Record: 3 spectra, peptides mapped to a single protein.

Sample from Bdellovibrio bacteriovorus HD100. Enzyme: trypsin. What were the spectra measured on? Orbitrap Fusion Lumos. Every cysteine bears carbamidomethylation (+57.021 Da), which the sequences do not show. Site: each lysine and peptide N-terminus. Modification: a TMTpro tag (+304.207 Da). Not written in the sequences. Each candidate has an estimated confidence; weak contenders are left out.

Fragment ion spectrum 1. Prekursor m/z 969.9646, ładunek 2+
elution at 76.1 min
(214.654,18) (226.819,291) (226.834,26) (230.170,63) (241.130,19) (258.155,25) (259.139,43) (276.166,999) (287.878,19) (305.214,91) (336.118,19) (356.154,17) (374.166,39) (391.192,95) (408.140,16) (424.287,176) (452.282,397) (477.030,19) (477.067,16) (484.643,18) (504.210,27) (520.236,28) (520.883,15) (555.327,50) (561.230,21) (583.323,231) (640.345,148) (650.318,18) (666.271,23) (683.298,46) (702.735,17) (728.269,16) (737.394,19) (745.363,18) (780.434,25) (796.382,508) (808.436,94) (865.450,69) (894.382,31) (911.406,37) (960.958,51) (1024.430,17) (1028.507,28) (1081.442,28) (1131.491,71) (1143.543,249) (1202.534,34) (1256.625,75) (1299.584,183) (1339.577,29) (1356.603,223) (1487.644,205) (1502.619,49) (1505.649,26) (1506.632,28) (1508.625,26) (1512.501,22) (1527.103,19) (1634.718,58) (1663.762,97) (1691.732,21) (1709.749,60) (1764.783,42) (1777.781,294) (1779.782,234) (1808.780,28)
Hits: {"FMGPAGYDLYEDTR": "very high"}
Ions assigned: {"276.17": "y2", "391.19": "y3", "520.24": "y4", "683.30": "y5", "796.38": "y6", "911.41": "y7", "1131.49": "y9", "1202.53": "y10", "1299.58": "y11", "1356.60": "y12", "1487.64": "y13", "452.28": "b1", "583.32": "b2", "640.35": "b3", "737.39": "b4", "808.44": "b5", "865.45": "b6", "1028.51": "b7", "1143.54": "b8", "1256.63": "b9", "1663.76": "b12", "258.16": "y2-H2O", "259.14": "y2-NH3", "374.17": "y3-NH3", "666.27": "y5-NH3", "894.38": "y7-NH3", "1339.58": "y12-NH3", "424.29": "a1", "555.33": "a2", "780.43": "a5", "960.96": "parent-H2O^2", "336.12": "internal GYD", "408.14": "internal YED", "504.21": "internal PAGYD", "305.21": "intact tag"}

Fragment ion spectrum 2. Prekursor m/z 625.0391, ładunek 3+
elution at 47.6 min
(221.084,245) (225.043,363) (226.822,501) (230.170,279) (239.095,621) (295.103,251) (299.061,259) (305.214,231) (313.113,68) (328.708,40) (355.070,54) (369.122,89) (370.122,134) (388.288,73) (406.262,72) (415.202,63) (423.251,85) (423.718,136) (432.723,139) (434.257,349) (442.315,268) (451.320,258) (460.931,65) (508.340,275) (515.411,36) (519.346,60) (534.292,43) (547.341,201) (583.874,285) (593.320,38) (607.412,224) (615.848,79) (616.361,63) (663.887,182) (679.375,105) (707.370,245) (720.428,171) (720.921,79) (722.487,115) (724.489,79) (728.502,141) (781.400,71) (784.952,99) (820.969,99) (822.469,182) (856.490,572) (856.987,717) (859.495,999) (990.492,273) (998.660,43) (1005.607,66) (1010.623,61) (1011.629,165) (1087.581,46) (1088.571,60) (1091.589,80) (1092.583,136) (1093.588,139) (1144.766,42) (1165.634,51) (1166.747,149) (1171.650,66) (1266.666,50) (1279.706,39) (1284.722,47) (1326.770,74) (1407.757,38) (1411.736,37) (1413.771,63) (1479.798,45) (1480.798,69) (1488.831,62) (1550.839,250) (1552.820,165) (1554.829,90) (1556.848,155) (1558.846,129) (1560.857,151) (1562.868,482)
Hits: {"EICPADKK": "very high"}
Ions assigned: {"451.32": "y1", "442.32": "y2^2", "998.66": "y3", "1166.75": "y5", "583.87": "y5^2", "1326.77": "y6", "663.89": "y6^2", "720.43": "y7^2", "434.26": "b1", "547.34": "b2", "707.37": "b3", "990.49": "b6", "406.26": "a1", "519.35": "a2", "679.38": "a3", "305.21": "intact tag"}

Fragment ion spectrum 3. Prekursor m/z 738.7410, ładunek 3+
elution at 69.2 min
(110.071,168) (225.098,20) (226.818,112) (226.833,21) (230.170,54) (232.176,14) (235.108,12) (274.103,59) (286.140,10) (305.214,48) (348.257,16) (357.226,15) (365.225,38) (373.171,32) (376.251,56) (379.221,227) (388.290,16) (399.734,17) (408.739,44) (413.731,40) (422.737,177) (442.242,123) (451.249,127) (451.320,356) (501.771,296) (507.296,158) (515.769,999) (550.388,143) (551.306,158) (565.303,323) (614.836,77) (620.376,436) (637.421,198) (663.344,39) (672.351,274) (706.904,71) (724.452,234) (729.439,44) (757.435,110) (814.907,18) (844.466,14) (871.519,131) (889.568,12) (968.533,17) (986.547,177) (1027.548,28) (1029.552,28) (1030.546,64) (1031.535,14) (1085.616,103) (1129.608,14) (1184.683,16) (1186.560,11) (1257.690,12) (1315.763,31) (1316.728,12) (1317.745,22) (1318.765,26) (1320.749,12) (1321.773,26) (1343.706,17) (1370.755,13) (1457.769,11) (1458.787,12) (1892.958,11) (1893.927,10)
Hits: {"AMLHSGEVVDFSSVK": "very high"}
Ions assigned: {"451.32": "y1", "550.39": "y2", "637.42": "y3", "724.45": "y4", "871.52": "y5", "986.55": "y6", "1085.62": "y7", "1184.68": "y8", "1370.76": "y10", "1457.77": "y11", "376.25": "b1", "507.30": "b2", "620.38": "b3", "757.44": "b4", "379.22": "b4^2", "844.47": "b5", "422.74": "b5^2", "451.25": "b6^2", "515.77": "b7^2", "1129.61": "b8", "565.30": "b8^2", "614.84": "b9^2", "1343.71": "b10", "672.35": "b10^2", "968.53": "y6-H2O", "413.73": "b5-H2O^2", "442.24": "b6-H2O^2", "663.34": "b10-H2O^2", "348.26": "a1", "729.44": "a4", "225.10": "internal HS", "235.11": "internal FS", "274.10": "internal SGE", "286.14": "internal GEV", "373.17": "internal SGEV", "110.07": "imm(H)", "305.21": "intact tag"}

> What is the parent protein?
thymidine phosphorylase (pdp, Q6MGR7).

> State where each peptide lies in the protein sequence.
AMLHSGEVVDFSSVK (63-77), EICPADKK (158-165), FMGPAGYDLYEDTR (267-280).

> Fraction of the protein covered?
Sequence coverage: 37/439 residues, 8%.